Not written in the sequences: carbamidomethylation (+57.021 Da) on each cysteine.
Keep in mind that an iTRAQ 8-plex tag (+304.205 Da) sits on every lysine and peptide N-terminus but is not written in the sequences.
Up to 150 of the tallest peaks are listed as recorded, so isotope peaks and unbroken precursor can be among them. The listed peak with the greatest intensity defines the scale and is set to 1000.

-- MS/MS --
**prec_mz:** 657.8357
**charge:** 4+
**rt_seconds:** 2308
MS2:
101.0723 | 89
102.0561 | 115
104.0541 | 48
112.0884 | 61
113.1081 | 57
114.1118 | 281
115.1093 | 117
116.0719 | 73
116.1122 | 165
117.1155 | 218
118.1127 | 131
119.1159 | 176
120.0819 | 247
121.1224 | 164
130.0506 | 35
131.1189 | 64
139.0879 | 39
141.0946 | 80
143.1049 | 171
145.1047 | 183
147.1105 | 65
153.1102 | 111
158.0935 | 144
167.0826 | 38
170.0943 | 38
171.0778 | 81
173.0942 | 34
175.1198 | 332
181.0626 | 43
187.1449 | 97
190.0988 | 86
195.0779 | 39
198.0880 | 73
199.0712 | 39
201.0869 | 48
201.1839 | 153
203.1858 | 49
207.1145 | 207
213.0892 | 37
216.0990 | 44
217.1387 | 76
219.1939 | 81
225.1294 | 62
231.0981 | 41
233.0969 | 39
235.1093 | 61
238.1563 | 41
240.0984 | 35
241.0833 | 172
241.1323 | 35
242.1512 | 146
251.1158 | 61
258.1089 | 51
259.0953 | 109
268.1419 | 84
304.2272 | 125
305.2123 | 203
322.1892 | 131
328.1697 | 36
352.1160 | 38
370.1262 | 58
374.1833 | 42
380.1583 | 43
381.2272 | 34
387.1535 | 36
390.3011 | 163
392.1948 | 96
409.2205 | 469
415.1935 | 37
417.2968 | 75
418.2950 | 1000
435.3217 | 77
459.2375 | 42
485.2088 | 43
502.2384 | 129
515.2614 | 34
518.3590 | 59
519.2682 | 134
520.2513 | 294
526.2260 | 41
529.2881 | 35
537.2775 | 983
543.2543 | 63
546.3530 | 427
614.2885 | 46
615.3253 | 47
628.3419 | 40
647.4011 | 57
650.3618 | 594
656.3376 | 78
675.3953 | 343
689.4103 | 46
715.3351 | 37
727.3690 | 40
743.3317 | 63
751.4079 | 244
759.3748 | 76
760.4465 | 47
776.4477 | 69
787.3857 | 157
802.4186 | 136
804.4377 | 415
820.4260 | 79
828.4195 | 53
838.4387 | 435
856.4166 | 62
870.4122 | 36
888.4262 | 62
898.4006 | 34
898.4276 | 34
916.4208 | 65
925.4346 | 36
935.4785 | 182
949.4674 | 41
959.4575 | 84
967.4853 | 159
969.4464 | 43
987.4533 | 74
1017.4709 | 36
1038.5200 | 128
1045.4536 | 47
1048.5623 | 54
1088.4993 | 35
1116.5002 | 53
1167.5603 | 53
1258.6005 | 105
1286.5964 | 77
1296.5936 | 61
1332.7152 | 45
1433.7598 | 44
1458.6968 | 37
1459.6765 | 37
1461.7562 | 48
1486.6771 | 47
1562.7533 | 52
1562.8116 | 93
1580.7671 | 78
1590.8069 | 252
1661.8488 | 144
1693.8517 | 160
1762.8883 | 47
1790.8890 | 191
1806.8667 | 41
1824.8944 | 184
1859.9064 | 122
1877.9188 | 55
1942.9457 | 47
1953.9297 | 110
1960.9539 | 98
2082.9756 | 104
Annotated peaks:
y1 +R: 175.12
y2 +F: 322.19
y3 +S: 409.22
y4 +Q: 537.28
y5 +L: 650.36
y6 +T: 751.41
y7 +S: 838.44
y8 +E: 967.49
y9 +A: 1038.52
y10 +E: 1167.56
y11 +E: 1296.59
y13 +QR: 1580.77
y14 +L: 1693.85
y15 +M: 1824.89
y16 +E: 1953.93
y17 +E: 2082.98
b1 +L: 418.30
b2 +Q: 546.35
b3 +E: 675.40
b4 +E: 804.44
b5 +M: 935.48
b6 +L: 1048.56
b8 +QR: 1332.72
b9 +E: 1461.76
b10 +E: 1590.81
b11 +A: 1661.85
b12 +E: 1790.89
b13 +S: 1877.92
y1-17: 158.09
y3-17: 392.19
y4-18: 519.27
y4-17: 520.25
y7-18: 820.43
y8-18: 949.47
y13-18: 1562.75
y15-18: 1806.87
b10-17(2+): 787.39
b13-18: 1859.91
b14-18: 1960.95
a1: 390.30
a2: 518.36
a3: 647.40
a4: 776.45
a10: 1562.81
a12: 1762.89
internal QS-18: 198.09
internal EA: 201.09
internal SF-28: 207.11
internal QS: 216.10
internal SF: 235.11
internal QE-18: 240.10
internal LQ: 242.15
internal QE: 258.11
internal QEE: 387.15
internal REE: 415.19
internal MLQR: 529.29
internal QREE: 543.25
imm. Q: 101.07
imm. E: 102.06
imm. M: 104.05
cleaved tag: 305.21
reporter: 113.11
reporter: 114.11
reporter: 115.11
reporter: 116.11
reporter: 117.12
reporter: 118.11
reporter: 119.12
reporter: 121.12
Best match: LQEEMLQREEAESTLQSFR, 99%
Molecular formula: C104[13C]7H182N31[15N]O39S
Theoretical neutral mass: 2627.3168 Da
Mass error: -1.2 ppm
Explained intensity: 69%
Backbone bonds with an ion: 17 of 18
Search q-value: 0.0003
Order taken from the database: Q7-R8

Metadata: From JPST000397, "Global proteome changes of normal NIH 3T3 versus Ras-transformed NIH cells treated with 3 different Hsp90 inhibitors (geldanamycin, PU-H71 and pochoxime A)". organism=Mus musculus. The sample: material: cultured fibroblast cells; time: 24 h treatment; medium: DMEM with 10% fetal bovine serum; mixed in run: normal NIH-3T3 and Ras-transformed NIH-3T3 cells treated with vehicle (DMSO), geldanamycin, PU-H71 or pochoxime A. Proteolytic enzyme: trypsin. Mass spectrometer used: TripleTOF 5600.